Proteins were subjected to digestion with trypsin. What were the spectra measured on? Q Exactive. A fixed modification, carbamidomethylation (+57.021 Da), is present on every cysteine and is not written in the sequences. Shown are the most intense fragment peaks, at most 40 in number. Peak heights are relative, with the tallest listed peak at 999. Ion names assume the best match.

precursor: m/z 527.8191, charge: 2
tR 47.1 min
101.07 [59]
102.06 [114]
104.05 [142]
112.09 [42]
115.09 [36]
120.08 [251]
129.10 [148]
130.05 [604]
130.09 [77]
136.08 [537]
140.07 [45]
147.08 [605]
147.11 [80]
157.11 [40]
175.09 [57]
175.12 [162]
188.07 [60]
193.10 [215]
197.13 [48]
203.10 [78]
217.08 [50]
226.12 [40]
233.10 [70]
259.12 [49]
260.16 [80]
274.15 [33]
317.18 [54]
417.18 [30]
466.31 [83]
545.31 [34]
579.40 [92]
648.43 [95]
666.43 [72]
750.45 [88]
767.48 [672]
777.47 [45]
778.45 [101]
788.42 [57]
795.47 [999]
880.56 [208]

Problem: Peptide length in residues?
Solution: It contains 9 residues.

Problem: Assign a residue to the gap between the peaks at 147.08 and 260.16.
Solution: Measured gap 113.08 versus residue mass 113.08: a match to leucine or isoleucine (L/I).

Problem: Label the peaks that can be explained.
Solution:
* 147.08 = y1 +Q
* 260.16 = y2 +I
* 466.31 = b4
* 579.40 = b5 +L
* 666.43 = b6 +S
* 795.47 = b7 +E
* 130.05 = y1-17
* 648.43 = b6-18
* 777.47 = b7-18
* 778.45 = b7-17
* 767.48 = a7
* 197.13 = PV internal
* 217.08 = SE internal
* 101.07 = Imm-Q
* 102.06 = Imm-E
* 112.09 = Imm-R-17

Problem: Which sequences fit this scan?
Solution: RPVLLSEIQ (very high)

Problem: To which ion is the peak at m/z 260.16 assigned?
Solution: The peak at m/z 260.16 comes from y2, that is, the last 2 residues (IQ), charge 1+.

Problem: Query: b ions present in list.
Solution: b4, b5, b6 and b7.

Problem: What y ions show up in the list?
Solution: y1 and y2.

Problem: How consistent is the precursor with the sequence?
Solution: The error is +5.1 ppm relative to the theoretical m/z of 527.8164.